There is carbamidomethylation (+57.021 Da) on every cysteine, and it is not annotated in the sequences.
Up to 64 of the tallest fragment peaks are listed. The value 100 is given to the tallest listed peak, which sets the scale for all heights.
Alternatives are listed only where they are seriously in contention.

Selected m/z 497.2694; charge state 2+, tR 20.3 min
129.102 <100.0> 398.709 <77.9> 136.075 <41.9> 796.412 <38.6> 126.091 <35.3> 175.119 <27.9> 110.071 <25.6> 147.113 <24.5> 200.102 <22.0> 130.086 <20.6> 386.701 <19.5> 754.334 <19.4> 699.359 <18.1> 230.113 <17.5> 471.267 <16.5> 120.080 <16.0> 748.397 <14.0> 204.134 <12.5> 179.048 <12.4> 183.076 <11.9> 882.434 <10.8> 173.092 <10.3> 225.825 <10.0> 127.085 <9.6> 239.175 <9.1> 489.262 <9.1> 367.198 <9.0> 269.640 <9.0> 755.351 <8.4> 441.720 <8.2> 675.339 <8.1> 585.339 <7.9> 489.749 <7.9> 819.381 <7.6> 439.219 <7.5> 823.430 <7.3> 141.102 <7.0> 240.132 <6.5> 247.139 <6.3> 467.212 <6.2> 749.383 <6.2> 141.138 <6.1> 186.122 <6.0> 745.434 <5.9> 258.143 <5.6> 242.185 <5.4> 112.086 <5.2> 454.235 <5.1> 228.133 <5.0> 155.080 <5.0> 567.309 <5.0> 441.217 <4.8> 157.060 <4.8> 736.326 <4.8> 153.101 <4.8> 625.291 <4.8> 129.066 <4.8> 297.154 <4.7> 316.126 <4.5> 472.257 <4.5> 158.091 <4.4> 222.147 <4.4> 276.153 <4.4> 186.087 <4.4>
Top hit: K[Acetyl]GQASLYGK, 80% / [Acetyl]-KGQASLYGK, 10%
Organism: Homo sapiens
Measured neutral mass: 992.524 Da
Assigned peaks (top candidate): imm. K(ac)-NH3 126.091; y1-H2O 129.102; y1-NH3 130.086; imm. Y 136.075; y1 147.113; y2-H2O 186.122; y2 204.134; b2 228.133; y3 367.198; b7-H2O++ 386.701; y5 567.309; y7-H2O 748.397; y7-NH3 749.383; y8 823.430

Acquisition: The biological material was derived from Homo sapiens. Experimental condition: strain: Expi293F; material: purified recombinant PBAF complex bound to acetylated nucleosome; treatment: DSS cross-linking with ADP-BeF3. The protease used was trypsin. Fragmentation by HCD; spectra measured on Q Exactive.